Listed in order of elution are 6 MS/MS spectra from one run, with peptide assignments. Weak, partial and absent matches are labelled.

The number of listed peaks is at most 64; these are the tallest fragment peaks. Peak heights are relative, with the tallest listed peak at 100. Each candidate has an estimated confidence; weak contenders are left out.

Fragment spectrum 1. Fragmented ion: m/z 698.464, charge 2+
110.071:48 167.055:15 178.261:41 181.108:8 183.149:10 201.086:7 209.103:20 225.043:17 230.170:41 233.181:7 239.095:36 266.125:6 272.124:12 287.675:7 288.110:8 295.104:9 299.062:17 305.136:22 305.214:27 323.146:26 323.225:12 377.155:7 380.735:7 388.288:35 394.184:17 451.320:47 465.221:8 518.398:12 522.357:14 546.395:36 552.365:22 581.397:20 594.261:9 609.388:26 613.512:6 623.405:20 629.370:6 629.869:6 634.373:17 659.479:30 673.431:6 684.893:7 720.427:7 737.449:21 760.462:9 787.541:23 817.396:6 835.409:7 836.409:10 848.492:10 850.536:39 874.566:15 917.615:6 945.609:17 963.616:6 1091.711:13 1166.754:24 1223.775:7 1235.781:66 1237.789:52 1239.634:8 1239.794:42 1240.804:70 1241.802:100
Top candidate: K[TMTpro]IIQSAK[TMTpro] (prob. 80%); [TMTpro]-KIIQSAK[TMTpro] (prob. 5%)
Assignments under the best match:
- whole tag, 305.214
- y1, 451.320
- a2, 518.398
- y2, 522.357
- b2, 546.395
- y3, 609.388
- b3, 659.479
- y4-NH3, 720.427
- y4, 737.449
- b4, 787.541
- y5, 850.536
- b5, 874.566
- a6, 917.615
- b6, 945.609
- y6, 963.616

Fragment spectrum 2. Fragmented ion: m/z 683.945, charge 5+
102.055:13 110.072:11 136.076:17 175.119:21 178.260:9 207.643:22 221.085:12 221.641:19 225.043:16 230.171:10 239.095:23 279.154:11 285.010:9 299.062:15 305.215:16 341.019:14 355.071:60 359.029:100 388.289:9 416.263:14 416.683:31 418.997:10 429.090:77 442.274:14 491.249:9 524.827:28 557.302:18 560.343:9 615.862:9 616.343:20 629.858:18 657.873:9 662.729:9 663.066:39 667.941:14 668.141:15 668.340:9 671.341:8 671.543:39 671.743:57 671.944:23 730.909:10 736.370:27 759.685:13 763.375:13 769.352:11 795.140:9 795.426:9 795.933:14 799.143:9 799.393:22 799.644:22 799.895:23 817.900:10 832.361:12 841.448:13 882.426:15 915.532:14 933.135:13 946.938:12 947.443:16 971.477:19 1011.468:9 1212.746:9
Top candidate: [TMTpro]-HDC[Carbamidomethyl]DLLREQYEEEQESK[TMTpro]AELQR at M+2 (prob. 95%)
Assignments:
- imm. E, 102.055
- imm. H, 110.072
- imm. Y, 136.076
- y1, 175.119
- b1^2, 221.641
- b2^2, 279.154
- whole tag, 305.215
- y3, 416.263
- b4^2, 416.683
- b1, 442.274
- b9^3, 491.249
- y6^2, 524.827
- b2, 557.302
- y5, 616.343
- b9^2, 736.370
- b10^2, 817.900
- b4, 832.361
- b11^2, 882.426
- b12^2, 946.938
- b12^2 M+1, 947.443
- b13^2, 1011.468

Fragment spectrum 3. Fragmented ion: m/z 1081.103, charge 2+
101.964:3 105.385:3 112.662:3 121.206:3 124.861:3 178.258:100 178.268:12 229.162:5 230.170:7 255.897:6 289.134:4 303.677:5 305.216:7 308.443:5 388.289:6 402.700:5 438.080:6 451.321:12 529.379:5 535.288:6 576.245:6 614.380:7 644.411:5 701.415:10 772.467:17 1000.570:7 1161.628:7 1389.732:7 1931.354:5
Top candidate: K[TMTpro]PNQPYEWISYK[TMTpro] (prob. 75%); [TMTpro]-KPNQPYEWISYK[TMTpro] (prob. 20%)
Assignments under the best match:
- whole tag, 305.216
- y1, 451.321
- internal PYEW, 576.245
- y2, 614.380
- b3, 644.411
- y3, 701.415
- b4, 772.467
- y5, 1000.570
- b7, 1161.628
- y8, 1389.732

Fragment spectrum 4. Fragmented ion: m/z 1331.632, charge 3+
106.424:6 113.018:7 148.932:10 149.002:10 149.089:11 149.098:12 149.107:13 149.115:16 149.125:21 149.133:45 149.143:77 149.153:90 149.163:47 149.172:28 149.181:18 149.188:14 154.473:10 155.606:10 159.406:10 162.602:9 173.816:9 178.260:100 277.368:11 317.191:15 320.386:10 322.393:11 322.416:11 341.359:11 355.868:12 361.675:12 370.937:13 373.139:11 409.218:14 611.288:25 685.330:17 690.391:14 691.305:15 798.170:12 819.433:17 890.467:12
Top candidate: [TMTpro]-TFHEASEDC[Carbamidomethyl]ISQGGTLGTPQSELENEALFEYAR at M+2 (prob. 60%)
Assignments:
- y3, 409.218
- b8^2, 611.288
- y5, 685.330
- b3, 690.391
- b9^2, 691.305
- b4, 819.433
- b5, 890.467

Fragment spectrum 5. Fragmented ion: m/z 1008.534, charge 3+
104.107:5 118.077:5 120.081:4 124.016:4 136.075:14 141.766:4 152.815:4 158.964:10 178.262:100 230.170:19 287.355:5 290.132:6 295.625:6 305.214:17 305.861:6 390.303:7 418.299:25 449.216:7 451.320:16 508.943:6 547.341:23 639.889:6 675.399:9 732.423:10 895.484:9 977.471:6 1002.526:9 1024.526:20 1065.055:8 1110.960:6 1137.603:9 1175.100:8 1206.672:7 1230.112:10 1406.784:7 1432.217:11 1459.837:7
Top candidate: [TMTpro]-LEQGYEIMSNFTVNLNREEK[TMTpro] at M+1 (prob. 95%)
Assignments:
- imm. F, 120.081
- imm. Y, 136.075
- whole tag, 305.214
- a1, 390.303
- b1, 418.299
- y1, 451.320
- b2, 547.341
- b3, 675.399
- b4, 732.423
- b5, 895.484
- parent-NH3^3, 1002.526
- b6, 1024.526
- b7, 1137.603
- y7, 1206.672
- y18-NH3^2, 1230.112
- y9, 1406.784

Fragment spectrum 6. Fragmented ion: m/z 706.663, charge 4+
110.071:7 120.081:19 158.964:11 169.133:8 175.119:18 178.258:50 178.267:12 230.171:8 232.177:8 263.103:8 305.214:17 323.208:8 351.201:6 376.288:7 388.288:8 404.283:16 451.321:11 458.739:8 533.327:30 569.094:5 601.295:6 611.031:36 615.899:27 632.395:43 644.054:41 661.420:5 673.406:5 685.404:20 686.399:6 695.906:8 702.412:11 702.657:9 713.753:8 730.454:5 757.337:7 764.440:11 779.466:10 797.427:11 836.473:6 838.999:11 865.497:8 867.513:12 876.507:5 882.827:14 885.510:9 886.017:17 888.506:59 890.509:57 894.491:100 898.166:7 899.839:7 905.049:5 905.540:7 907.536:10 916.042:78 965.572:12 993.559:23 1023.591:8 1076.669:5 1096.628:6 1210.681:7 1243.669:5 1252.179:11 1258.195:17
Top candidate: [TMTpro]-VEVFDVPGPVLDLK[TMTpro]PVVTNR, carrying a sodium ion in place of a proton (+21.982 Da) at an undetermined site (prob. 90%)
Assignments:
- imm. F, 120.081
- y1, 175.119
- internal FD, 263.103
- whole tag, 305.214
- internal VPGP, 351.201
- a1, 376.288
- b1, 404.283
- b2, 533.327
- internal PGPVLD[Cation:Na], 601.295
- y14^3, 611.031
- y8^2, 615.899
- b3, 632.395
- y15^3, 644.054
- y6, 685.404
- parent-NH3^4, 702.412
- parent-NH3^4 M+1, 702.657
- y18^3, 764.440
- b4, 779.466
- y12^2, 838.999
- y13^2, 867.513
- b5, 894.491
- y14-NH3^2, 907.536
- y14^2, 916.042
- y15^2, 965.572
- b6, 993.559
- y17^2, 1096.628
- y19^2, 1210.681

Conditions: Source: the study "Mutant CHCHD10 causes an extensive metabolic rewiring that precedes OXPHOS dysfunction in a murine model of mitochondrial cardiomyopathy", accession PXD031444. Biological source: Mus musculus. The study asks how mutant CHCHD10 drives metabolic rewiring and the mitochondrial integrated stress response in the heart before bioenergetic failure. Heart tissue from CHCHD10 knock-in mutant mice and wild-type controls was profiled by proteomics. The sample: material: heart. Digest: trypsin. Peptides were fragmented with HCD and the spectra were recorded on Orbitrap Fusion Lumos.